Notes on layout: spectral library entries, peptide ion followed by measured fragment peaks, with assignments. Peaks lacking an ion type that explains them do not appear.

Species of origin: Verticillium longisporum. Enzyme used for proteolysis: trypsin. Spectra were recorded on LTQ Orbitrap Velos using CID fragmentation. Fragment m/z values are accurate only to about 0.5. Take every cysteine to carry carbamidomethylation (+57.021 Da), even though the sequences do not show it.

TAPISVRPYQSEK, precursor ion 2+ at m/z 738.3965
363.2 3 y3
547.5 4 y9 2+
643.8 12 y11-H2O 2+ or y11-NH3 2+
652.4 100 y11 2+
687.9 4 y12 2+
725.4 9 b7
726.4 2 b7 M+1
729.6 16 p-H2O 2+
751.4 4 y6
752.5 2 y6 M+1
889.4 1 y7-H2O
907.5 6 y7
908.6 2 y7 M+1
985.5 2 b9
1006.5 4 y8
1007.6 2 y8 M+1
1075.6 1 y9-H2O
1093.5 7 y9
1094.7 4 y9 M+1
1113.5 6 b10
1114.6 2 b10 M+1
1200.5 2 b11
1206.7 2 y10
1207.8 1 y10 M+1
1303.8 5 y11
1304.9 2 y11 M+1
1329.7 8 b12
1330.8 4 b12 M+1
Reliability: 99%

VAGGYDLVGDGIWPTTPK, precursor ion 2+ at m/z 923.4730
345.3 9 y3
543.5 72 y5
544.6 23 y5 M+1
676.2 13 b7
711.3 6 y6-H2O
729.6 45 y6
730.5 26 y6 M+1
747.3 8 a8
775.4 66 b8
776.3 20 b8 M+1
832.5 18 b9
899.5 15 y8
1014.8 6 y9
1071.7 100 y10
1099.7 15 b12-H2O
1117.6 36 b12
1118.6 23 b12 M+1
1170.4 25 y11
1283.8 7 y12
1285.5 23 b13-H2O
1286.6 19 b13-H2O M+1
1303.5 66 b13
1304.5 58 b13 M+1
1484.8 8 b15-NH3
Reliability: 99%

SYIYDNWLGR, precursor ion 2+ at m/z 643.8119
223.1 13 a2
232.2 18 y2
251.1 15 b2
345.3 12 y3
364.1 11 b3
518.8 23 y8 2+
527.3 6 b4
531.4 7 y4
628.4 5 y5-NH3
634.9 9 p-H2O 2+
756.3 4 b6
757.4 2 b6 M+1
760.4 33 y6
906.4 4 y7-NH3
923.4 100 y7
925.4 4 b7-NH3
942.4 5 b7
1036.6 40 y8
1038.6 6 b8-NH3
1055.5 16 b8
1112.5 3 b9
Reliability: 99%